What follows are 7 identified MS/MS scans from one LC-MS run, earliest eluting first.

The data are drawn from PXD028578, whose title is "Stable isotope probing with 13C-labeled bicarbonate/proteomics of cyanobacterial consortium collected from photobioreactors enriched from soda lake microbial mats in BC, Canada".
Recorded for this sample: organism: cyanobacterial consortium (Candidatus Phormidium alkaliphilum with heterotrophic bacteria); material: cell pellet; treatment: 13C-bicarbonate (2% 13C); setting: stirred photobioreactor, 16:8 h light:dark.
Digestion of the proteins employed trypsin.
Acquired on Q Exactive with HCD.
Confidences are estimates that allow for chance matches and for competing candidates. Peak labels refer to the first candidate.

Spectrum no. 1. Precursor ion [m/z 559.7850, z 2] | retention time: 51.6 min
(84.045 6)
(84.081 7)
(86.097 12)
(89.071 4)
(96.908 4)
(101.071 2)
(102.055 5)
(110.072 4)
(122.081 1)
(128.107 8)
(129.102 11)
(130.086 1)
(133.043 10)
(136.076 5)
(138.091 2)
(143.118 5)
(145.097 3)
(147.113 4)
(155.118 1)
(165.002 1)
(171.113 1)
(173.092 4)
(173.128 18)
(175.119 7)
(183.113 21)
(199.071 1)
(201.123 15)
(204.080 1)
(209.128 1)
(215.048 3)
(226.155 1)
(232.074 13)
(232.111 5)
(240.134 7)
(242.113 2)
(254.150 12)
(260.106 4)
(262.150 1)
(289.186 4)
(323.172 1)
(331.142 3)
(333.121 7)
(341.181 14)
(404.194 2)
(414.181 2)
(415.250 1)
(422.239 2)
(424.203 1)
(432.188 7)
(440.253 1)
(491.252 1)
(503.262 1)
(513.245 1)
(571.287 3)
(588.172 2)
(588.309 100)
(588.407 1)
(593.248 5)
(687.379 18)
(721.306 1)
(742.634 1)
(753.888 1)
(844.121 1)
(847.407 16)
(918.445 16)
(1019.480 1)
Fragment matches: 84.05 is imm. Q-NH3 | 101.07 is imm. Q | 133.04 is imm. C(cam) | 145.10 is int. TA-CO | 173.09 is int. TA | 173.13 is a2 | 175.12 is y1 | 183.11 is b2-H2O | 201.12 is b2 | 204.08 is int. AC[Carbamidomethyl]-CO | 232.07 is int. AC[Carbamidomethyl] | 232.11 is int. C[Carbamidomethyl]V-CO | 254.15 is b3-H2O | 260.11 is int. C[Carbamidomethyl]V | 331.14 is int. AC[Carbamidomethyl]V | 333.12 is int. TAC[Carbamidomethyl] | 404.19 is a4 | 414.18 is b4-H2O | 424.20 is y7²⁺ | 432.19 is b4 | 491.25 is y4 | 513.25 is b5-H2O | 571.29 is y5-NH3 | 588.31 is y5 | 687.38 is y6 | 847.41 is y7 | 918.45 is y8 | 1019.48 is y9
First choice: VTAC[Carbamidomethyl]VPSQTR 0.99
Mods: carbamidomethylation on C4 | Error: +0.4 ppm | Intensity explained: 70% | Cleavages seen: 7 of 9 | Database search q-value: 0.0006

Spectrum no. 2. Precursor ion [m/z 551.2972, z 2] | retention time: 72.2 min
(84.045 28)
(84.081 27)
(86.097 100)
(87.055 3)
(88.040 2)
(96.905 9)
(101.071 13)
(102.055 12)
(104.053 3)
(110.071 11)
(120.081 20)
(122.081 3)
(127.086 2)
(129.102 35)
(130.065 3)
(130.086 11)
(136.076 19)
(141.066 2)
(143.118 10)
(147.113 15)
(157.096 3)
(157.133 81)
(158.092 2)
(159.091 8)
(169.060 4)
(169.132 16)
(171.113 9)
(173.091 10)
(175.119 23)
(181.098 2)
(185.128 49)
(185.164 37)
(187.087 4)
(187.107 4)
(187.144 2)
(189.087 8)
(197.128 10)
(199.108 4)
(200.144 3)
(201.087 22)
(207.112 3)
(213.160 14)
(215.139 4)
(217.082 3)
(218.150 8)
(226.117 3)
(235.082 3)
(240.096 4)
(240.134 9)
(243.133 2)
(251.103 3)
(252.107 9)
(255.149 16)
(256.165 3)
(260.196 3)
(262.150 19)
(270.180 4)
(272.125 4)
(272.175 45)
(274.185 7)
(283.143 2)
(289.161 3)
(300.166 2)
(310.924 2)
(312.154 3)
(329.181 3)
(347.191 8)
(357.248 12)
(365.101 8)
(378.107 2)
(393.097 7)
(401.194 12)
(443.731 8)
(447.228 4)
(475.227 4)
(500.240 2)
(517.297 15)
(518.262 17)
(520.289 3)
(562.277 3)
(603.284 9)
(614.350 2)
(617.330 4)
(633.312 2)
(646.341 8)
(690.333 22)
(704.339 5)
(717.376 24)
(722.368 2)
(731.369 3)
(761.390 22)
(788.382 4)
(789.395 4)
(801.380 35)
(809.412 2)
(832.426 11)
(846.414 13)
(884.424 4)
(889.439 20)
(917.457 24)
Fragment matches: 84.05 is imm. E-H2O | 84.08 is imm. K-NH3 | 86.10 is imm. L/I | 102.06 is imm. E | 129.10 is y1-H2O | 130.09 is y1-NH3 | 147.11 is y1 | 157.13 is a2 | 185.13 is b2 | 218.15 is y2 | 256.17 is b3 | 272.13 is int. AEA | 329.18 is y3-H2O | 347.19 is y3 | 517.30 is y5 | 646.34 is y6 | 717.38 is y7 | 846.41 is y8 | 917.46 is y9
First choice: ALAEAEGIEAK 0.90
Mods: none | Error: +7.7 ppm | Intensity explained: 41% | Cleavages seen: 8 of 10 | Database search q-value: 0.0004

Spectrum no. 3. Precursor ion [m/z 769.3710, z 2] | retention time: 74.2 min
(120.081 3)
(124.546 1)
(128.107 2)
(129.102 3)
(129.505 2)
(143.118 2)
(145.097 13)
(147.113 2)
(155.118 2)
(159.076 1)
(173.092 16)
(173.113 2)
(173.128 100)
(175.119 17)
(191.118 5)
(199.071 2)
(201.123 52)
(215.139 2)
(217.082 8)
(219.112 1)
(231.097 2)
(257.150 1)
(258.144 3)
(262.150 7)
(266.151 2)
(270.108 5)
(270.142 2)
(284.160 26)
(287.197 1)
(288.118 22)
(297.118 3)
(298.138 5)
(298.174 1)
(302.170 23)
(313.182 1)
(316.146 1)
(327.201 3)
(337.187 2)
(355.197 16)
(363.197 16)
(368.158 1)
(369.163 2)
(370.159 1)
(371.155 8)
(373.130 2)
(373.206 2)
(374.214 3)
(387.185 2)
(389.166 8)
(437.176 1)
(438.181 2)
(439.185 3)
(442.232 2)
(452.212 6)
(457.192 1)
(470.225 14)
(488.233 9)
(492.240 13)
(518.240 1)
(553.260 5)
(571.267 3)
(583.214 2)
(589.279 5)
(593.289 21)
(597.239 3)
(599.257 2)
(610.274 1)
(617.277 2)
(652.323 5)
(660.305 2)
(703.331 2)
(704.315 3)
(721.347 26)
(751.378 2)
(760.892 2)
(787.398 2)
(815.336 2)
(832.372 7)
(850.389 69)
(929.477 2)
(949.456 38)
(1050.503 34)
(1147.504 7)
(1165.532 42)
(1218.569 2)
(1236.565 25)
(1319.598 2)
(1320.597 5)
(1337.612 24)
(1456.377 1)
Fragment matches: 145.10 is int. TA-CO | 173.09 is int. TA | 173.13 is a2 | 175.12 is y1 | 199.07 is int. DT-H2O | 201.12 is b2 | 215.14 is int. IT | 217.08 is int. DT | 231.10 is int. TE | 262.15 is y2 | 270.11 is int. TAD-H2O | 284.16 is b3-H2O | 288.12 is int. TAD | 302.17 is b3 | 355.20 is b4-H2O | 363.20 is y3 | 373.21 is b4 | 387.19 is int. ADTV | 389.17 is int. TADT | 470.23 is b5-H2O | 488.23 is b5 | 492.24 is y4 | 571.27 is b6-H2O | 589.28 is b6 | 593.29 is y5 | 610.27 is y11-NH3²⁺ | 660.31 is y12-H2O²⁺ | 703.33 is y6-H2O | 704.32 is y6-NH3 | 721.35 is y6 | 832.37 is y7-H2O | 850.39 is y7 | 949.46 is y8 | 1050.50 is y9 | 1165.53 is y10 | 1236.57 is y11 | 1319.60 is y12-H2O | 1320.60 is y12-NH3 | 1337.61 is y12
First choice: SITADTVEQTETSR 0.99
Mods: none | Error: +0.5 ppm | Intensity explained: 85% | Cleavages seen: 12 of 13 | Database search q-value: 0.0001

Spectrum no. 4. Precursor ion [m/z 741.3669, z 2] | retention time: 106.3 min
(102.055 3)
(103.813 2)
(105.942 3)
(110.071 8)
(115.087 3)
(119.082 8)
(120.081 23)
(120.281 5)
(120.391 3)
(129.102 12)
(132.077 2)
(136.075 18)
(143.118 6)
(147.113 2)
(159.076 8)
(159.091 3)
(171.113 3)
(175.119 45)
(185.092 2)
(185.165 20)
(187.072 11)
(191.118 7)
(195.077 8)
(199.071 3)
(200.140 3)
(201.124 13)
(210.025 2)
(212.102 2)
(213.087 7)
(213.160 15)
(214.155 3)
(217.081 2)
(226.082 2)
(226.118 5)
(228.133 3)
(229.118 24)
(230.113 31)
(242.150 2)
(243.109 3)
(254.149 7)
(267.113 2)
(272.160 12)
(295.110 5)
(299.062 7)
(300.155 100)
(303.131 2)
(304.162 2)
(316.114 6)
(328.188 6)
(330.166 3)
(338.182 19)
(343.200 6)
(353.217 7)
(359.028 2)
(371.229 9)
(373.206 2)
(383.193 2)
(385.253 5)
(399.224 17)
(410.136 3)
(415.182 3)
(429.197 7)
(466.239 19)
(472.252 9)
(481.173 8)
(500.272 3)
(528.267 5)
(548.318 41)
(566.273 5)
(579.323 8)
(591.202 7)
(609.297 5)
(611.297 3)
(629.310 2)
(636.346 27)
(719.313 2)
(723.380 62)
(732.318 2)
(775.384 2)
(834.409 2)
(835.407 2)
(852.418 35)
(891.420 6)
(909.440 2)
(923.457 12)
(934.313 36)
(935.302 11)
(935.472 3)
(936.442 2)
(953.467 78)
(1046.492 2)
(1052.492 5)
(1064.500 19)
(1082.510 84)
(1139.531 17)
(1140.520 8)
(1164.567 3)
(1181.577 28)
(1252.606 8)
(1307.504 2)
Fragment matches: 102.06 is imm. E | 120.08 is imm. F | 175.12 is y1 | 212.10 is b2-H2O | 213.09 is b2-NH3 | 230.11 is b2 | 343.20 is b3 | 609.30 is y5 | 923.46 is y9 | 1052.49 is y10 | 1139.53 is y11 | 1252.61 is y12
First choice: TQISEGGSISEAFR 0.90
Mods: none | Error: +2.3 ppm | Intensity explained: 14% | Cleavages seen: 6 of 13 | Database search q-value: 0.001

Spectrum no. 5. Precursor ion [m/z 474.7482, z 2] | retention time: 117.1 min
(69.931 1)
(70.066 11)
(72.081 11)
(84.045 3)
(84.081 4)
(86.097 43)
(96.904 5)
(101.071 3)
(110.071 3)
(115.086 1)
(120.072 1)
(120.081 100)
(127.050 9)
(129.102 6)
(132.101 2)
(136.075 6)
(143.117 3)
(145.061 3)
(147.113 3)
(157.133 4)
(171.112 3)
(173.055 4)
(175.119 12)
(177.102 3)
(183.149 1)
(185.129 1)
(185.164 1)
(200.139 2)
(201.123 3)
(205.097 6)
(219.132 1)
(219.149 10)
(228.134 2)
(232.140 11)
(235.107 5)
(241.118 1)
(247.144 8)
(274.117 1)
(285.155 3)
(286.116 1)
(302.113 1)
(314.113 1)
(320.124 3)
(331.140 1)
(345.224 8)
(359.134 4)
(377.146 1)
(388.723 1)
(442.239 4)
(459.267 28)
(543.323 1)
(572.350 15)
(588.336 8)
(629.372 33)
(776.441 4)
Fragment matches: 86.10 is imm. L/I | 120.08 is imm. F | 143.12 is int. GL-CO | 145.06 is a2 | 171.11 is int. GL | 173.06 is b2 | 175.12 is y1 | 177.10 is int. FG-CO | 200.14 is int. LN-CO | 205.10 is int. FG | 228.13 is int. LN | 232.14 is y2 | 285.16 is int. GLN | 302.11 is b3-H2O | 320.12 is b3 | 345.22 is y3 | 359.13 is b4-H2O | 377.15 is b4 | 388.72 is y7²⁺ | 442.24 is y4-NH3 | 459.27 is y4 | 572.35 is y5 | 629.37 is y6 | 776.44 is y7
First choice: GDFGLNIGR 0.99
Mods: none | Error: -0.7 ppm | Intensity explained: 71% | Cleavages seen: 7 of 8 | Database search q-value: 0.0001

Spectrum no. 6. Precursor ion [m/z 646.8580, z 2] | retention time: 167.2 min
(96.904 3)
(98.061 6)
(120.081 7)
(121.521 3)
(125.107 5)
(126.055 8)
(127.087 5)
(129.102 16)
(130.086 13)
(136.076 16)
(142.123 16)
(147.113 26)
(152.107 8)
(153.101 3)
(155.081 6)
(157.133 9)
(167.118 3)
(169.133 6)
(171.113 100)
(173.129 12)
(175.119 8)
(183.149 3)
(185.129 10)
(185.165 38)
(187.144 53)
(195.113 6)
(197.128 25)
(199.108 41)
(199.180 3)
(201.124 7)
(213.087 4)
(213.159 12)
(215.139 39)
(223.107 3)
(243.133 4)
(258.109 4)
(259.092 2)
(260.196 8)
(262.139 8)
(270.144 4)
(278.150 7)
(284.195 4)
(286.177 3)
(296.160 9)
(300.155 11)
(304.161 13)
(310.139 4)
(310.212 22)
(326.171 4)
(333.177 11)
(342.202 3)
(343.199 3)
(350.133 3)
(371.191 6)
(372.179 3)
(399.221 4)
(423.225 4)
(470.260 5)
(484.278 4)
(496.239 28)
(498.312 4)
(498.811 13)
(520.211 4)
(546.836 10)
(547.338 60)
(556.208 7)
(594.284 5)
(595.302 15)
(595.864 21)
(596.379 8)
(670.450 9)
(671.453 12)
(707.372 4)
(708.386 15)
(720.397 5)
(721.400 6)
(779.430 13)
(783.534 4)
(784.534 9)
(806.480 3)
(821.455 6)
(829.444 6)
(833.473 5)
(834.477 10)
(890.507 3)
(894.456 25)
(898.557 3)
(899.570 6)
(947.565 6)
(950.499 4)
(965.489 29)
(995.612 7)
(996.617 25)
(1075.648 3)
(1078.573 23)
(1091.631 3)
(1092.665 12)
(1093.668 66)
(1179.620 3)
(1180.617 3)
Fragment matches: 129.10 is y1-H2O | 130.09 is y1-NH3 | 136.08 is imm. Y | 147.11 is y1 | 187.14 is a2 | 197.13 is b2-H2O | 215.14 is b2 | 258.11 is int. ADA | 262.14 is y2 | 284.20 is int. ALV | 286.18 is int. TLA | 300.16 is int. LAD | 310.21 is b3-H2O | 333.18 is y3 | 350.13 is int. YAD | 371.19 is int. LADA | 399.22 is int. DALV | 496.24 is y4 | 595.30 is y5 | 708.39 is y6 | 779.43 is y7 | 894.46 is y8 | 965.49 is y9 | 1078.57 is y10 | 1179.62 is y11 | 1180.62 is y11+i
First choice: LTLADALVYADK 0.99
Mods: none | Error: -0.7 ppm | Intensity explained: 35% | Cleavages seen: 11 of 11 | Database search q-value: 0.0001
Looks chimeric with: TPPPDLPSLLLK [z=2] - 199.11 is b2 | 260.20 is y2 | 296.16 is b3 | 670.45 is y6 | 783.53 is y7 | 898.56 is y8 | 995.61 is y9 | 1092.67 is y10

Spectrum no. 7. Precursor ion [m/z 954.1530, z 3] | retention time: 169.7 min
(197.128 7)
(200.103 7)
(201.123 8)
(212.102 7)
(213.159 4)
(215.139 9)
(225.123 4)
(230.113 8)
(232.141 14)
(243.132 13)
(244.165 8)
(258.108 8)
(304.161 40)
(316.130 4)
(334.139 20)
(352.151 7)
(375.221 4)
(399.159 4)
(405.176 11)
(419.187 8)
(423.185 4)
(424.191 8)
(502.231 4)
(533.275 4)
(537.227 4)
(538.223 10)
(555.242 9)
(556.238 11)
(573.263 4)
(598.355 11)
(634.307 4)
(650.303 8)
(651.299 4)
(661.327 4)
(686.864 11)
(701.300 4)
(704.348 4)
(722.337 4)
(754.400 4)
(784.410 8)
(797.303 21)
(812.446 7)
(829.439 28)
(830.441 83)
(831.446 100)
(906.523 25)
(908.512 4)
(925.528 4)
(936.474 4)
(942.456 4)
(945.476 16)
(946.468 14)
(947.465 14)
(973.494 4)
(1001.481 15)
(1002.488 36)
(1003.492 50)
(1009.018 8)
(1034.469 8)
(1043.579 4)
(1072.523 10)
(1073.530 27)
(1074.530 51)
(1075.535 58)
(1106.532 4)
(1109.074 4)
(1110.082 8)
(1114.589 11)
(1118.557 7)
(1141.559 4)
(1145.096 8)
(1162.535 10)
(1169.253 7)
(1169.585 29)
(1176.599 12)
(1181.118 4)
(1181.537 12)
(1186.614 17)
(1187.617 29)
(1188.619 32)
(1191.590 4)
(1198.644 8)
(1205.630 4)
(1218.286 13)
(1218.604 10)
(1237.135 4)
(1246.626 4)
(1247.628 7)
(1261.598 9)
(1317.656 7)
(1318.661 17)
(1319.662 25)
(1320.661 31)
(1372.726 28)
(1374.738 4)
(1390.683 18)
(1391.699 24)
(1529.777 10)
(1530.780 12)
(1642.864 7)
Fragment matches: 244.17 is y2 | 502.23 is b5 | 555.24 is b6-H2O | 556.24 is b6-NH3 | 573.26 is b6 | 598.36 is y5 | 812.45 is y7 | 908.51 is y8-NH3 | 925.53 is y8 | 936.47 is y16-NH3²⁺ | 973.49 is y17²⁺ | 1009.02 is y18²⁺ | 1109.07 is y20²⁺ | 1198.64 is y10 | 1237.14 is y23²⁺ | 1529.78 is y13 | 1530.78 is y13+i | 1642.86 is y14
First choice: SATQNAASIAGM[Oxidation]VLTTEC[Carbamidomethyl]IIVDKPEPK 0.90
Mods: oxidation on M12 and carbamidomethylation on C18 | Error: +0.5 ppm | Intensity explained: 9% | Cleavages seen: 13 of 26 | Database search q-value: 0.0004